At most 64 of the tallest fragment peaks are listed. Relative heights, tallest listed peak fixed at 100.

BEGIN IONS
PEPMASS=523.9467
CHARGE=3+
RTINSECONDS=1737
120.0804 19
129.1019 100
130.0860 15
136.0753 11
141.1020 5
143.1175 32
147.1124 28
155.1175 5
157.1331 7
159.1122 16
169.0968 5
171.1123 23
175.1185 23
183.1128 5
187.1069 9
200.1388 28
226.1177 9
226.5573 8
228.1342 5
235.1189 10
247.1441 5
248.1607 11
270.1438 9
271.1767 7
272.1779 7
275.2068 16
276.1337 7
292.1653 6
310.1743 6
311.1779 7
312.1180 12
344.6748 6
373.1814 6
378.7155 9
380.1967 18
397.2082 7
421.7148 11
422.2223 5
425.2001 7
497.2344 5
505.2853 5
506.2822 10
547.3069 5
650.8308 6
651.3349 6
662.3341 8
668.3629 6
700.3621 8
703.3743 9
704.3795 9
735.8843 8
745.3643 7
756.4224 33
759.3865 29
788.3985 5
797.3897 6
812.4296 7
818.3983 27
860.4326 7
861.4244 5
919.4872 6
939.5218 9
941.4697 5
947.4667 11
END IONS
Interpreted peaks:
y1	147.1124
y2	275.2068
y8	939.5218
y11^2	650.8308
y12^2	700.3621
y13^2	735.8843
b2	171.1123
y1-H2O	129.1019
y1-NH3	130.0860
y3-NH3^2	187.1069
y12-CH4SO^2	668.3629
a2	143.1175
y11^2 isotope	651.3349
Suggested sequence: VAVDM[Oxidation]VHEGLIDKK (prob. 0.90)
Chemical formula: C68H116N18O22S
Error: -3.2 ppm
Share of listed intensity explained: 35%
Bond coverage: 6 of 13
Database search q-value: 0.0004
Protein match: Pyruvate, phosphate dikinase (Ferpe_0884, H9UBV4)
Protein positions: 354-367
Organism: Fervidobacterium pennivorans
Residues whose order the peaks leave open: D4-V6, H7-D12

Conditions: This one is from Fervidobacterium pennivorans DSM 9078. Experimental condition: strain: DSM 9078; genome: CP003260. Enzyme: trypsin. Measured on Orbitrap Exploris 480.